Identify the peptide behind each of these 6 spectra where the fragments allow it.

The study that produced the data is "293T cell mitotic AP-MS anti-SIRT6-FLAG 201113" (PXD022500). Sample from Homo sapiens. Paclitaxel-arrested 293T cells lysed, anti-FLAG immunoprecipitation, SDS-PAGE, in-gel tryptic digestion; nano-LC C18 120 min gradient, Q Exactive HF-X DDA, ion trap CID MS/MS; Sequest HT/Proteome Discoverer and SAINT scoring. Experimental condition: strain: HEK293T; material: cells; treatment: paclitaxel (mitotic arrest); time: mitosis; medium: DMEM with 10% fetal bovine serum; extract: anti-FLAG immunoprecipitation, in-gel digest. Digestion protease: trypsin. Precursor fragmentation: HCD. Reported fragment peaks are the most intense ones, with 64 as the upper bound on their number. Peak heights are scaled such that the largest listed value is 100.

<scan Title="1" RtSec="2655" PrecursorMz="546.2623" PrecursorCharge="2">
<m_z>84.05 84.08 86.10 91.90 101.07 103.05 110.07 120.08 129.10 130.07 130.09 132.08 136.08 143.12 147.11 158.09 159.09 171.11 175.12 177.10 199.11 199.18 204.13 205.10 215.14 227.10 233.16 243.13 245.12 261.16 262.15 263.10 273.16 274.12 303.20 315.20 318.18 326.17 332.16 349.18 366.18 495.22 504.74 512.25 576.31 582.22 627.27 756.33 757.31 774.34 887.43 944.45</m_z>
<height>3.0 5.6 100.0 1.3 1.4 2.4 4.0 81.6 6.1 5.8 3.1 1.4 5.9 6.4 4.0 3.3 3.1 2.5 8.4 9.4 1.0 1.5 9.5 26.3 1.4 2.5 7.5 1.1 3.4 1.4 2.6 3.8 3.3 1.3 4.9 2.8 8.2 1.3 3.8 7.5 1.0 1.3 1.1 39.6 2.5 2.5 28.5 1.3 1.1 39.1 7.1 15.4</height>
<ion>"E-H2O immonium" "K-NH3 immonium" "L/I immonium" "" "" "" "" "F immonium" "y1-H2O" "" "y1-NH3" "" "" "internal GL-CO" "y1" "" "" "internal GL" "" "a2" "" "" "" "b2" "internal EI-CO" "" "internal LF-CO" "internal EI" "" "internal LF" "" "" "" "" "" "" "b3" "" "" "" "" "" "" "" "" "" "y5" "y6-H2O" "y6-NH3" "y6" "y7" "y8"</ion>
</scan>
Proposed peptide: FGLFS[Phospho]AEIK, probability 0.80; alternatively none of these, probability 0.20

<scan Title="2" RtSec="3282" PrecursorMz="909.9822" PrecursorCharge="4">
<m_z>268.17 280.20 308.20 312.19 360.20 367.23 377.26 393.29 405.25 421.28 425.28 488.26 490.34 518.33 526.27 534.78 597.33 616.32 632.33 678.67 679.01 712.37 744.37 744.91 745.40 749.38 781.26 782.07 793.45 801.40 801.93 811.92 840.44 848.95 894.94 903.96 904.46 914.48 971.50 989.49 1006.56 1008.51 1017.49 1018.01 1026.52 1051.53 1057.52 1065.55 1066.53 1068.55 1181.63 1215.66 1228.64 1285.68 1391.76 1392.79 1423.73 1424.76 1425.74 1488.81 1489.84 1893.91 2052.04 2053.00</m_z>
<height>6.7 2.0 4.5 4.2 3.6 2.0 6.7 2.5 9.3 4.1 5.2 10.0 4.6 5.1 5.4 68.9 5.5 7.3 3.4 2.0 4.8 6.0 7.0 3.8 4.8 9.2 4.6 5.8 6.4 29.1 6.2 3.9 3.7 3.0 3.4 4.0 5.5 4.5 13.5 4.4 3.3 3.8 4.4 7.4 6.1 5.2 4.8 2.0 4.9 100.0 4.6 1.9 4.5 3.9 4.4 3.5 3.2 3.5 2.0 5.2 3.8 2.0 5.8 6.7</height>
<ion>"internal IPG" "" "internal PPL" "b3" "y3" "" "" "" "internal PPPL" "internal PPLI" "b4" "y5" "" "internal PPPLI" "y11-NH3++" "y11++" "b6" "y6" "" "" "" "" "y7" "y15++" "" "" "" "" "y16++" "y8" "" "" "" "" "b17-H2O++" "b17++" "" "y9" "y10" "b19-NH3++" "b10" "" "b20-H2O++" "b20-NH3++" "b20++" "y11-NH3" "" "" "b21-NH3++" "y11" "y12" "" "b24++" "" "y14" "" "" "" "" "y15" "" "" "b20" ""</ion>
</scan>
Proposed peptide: TPLLGDGPR[Dimethyl]APFNQEGQSTGPPPLIPGLGQQGAQGR, probability 0.35; alternatively none of these, probability 0.65

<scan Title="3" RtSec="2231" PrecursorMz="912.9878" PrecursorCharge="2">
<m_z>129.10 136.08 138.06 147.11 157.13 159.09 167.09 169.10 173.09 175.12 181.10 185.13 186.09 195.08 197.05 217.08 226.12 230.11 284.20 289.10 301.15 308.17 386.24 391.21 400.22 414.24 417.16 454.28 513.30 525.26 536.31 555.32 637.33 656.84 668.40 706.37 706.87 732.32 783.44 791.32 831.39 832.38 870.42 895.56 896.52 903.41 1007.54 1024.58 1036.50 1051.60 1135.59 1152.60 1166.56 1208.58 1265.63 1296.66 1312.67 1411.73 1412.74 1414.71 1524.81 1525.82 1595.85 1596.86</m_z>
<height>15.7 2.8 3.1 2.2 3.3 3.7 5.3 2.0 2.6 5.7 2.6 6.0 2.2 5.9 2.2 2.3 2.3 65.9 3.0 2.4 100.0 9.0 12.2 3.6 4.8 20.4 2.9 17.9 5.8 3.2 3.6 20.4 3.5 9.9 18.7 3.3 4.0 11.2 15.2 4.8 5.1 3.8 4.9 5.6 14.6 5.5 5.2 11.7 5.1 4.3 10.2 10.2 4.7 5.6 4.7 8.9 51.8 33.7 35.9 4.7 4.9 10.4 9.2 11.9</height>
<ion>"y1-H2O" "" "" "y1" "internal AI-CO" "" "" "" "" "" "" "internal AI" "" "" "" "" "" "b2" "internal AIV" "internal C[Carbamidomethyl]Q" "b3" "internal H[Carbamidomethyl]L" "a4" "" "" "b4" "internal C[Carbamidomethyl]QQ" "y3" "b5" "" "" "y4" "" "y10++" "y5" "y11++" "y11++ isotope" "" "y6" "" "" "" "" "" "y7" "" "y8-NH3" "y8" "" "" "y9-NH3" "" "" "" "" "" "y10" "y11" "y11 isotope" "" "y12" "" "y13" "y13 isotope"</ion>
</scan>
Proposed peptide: TQAIVC[Carbamidomethyl]QQLDLTH[Carbamidomethyl]LK, probability 0.75; alternatively none of these, probability 0.25

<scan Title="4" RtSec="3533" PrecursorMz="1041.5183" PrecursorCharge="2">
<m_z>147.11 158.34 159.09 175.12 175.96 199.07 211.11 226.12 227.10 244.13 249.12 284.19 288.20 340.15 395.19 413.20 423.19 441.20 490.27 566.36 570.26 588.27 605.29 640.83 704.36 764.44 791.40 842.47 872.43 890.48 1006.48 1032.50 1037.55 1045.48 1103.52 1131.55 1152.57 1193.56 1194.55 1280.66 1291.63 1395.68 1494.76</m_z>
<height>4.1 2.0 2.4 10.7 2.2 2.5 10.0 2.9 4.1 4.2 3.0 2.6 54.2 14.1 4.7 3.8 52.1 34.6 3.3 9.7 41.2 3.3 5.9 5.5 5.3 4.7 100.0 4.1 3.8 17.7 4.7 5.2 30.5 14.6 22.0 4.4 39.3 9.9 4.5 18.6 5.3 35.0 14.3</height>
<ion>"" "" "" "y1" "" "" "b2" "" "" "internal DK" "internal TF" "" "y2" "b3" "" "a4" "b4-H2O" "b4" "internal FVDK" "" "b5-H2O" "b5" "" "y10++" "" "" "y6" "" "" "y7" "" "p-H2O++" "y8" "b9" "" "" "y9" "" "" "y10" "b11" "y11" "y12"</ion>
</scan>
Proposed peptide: IN[Ammonia-loss]ETFVDKDFVPYQDIR, probability 0.75; alternatively none of these, probability 0.25

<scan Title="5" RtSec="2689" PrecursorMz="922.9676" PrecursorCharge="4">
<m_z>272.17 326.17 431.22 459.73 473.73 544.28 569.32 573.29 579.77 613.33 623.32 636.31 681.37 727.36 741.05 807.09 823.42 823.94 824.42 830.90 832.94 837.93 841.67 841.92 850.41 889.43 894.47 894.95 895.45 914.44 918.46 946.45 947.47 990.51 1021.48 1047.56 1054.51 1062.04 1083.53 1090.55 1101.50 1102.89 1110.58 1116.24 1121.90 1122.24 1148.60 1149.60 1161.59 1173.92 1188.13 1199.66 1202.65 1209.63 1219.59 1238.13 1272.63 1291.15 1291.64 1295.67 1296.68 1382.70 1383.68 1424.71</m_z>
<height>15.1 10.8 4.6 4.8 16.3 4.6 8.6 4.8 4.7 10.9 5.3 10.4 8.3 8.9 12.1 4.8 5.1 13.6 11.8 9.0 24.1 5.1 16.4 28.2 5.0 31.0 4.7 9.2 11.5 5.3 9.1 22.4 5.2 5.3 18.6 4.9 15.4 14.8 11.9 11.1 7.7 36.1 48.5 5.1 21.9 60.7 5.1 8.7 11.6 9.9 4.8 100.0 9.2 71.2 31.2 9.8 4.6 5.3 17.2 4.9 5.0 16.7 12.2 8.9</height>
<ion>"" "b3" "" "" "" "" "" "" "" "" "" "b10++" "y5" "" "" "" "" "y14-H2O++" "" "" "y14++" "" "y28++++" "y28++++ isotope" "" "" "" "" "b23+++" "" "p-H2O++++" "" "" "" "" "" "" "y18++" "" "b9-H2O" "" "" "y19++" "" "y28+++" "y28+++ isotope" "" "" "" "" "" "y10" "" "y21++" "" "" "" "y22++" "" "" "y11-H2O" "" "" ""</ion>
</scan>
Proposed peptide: IPDPPKHEH[Carbamidomethyl]YPTPSGWQPPRDPPPNLPYFVR, probability 0.10; alternatively IPDPPKH[Carbamidomethyl]EHYPTPSGWQPPRDPPPNLPYFVR, probability 0.10; alternatively IPDPPK[Carbamidomethyl]HEHYPTPSGWQPPRDPPPNLPYFVR, probability 0.10; alternatively none of these, probability 0.70

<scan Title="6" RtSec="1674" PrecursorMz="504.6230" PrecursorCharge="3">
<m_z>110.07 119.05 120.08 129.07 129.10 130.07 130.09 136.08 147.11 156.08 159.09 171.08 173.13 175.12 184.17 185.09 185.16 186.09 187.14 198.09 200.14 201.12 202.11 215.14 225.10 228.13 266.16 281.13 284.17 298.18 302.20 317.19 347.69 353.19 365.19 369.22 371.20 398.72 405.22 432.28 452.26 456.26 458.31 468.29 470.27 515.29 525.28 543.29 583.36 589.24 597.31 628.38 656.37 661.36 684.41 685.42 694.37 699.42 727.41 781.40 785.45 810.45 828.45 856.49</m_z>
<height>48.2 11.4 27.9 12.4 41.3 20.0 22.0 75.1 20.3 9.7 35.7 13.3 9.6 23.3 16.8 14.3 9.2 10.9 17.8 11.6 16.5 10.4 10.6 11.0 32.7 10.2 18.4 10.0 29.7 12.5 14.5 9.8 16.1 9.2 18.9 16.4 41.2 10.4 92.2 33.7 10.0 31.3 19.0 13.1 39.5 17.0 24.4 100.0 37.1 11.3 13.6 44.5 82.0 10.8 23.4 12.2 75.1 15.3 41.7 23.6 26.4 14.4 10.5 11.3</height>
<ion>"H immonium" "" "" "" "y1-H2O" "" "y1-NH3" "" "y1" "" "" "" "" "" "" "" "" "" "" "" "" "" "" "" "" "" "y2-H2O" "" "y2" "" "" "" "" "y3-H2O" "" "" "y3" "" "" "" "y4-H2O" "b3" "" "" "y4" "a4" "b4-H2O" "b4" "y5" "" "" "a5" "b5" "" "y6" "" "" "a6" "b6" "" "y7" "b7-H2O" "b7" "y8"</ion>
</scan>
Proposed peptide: [Carbamidomethyl]-RLESIATTLVSHK, probability 0.50; alternatively RLE[Carbamidomethyl]SIATTLVSHK, probability 0.15; alternatively none of these, probability 0.35